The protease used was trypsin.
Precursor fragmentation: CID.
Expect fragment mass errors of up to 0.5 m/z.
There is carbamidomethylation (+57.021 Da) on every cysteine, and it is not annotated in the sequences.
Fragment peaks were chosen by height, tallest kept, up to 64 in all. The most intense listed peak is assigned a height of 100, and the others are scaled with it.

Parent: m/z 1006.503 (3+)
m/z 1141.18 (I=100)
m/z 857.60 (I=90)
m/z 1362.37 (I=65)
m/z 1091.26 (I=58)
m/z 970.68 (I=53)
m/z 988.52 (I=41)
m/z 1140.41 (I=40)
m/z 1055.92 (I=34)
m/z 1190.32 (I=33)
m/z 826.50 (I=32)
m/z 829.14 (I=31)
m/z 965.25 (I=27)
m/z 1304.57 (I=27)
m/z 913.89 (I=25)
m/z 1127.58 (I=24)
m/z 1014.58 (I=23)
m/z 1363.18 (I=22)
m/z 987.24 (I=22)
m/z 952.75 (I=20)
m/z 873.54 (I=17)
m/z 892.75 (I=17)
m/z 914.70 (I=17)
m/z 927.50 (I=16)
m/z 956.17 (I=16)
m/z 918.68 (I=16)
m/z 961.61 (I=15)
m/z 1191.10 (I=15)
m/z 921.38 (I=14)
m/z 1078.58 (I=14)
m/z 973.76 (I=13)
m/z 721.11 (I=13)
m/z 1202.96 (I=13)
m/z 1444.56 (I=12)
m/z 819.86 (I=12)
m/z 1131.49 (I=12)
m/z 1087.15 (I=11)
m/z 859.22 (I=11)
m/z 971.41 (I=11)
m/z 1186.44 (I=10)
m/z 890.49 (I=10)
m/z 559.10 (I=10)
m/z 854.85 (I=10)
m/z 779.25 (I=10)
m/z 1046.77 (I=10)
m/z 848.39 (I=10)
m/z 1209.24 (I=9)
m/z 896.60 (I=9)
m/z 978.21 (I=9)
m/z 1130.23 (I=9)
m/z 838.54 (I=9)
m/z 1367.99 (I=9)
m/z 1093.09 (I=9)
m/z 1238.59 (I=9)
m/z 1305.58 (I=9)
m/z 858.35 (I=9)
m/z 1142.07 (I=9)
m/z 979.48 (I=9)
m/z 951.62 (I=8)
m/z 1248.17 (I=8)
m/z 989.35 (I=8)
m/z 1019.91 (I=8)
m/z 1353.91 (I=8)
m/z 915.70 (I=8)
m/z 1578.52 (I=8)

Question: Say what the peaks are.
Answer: 829.14 = y16 2+, 857.60 = y17 2+ +G, 913.89 = y18 2+ +L, 970.68 = y19 2+ +I, 1055.92 = y21 2+ +AV, 1091.26 = y22 2+ +A, 1140.41 = y23 2+ +V, 1190.32 = y24 2+ +V, 1362.37 = y27 2+ +DND, 979.48 = b9, 1078.58 = b10 +V, 1202.96 = b23 2+, 1304.57 = b12 or y26 2+

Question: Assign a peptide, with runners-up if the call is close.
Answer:
#1 YMDNDVVAAVILGTGTNAAYVEHANAIPK - 99%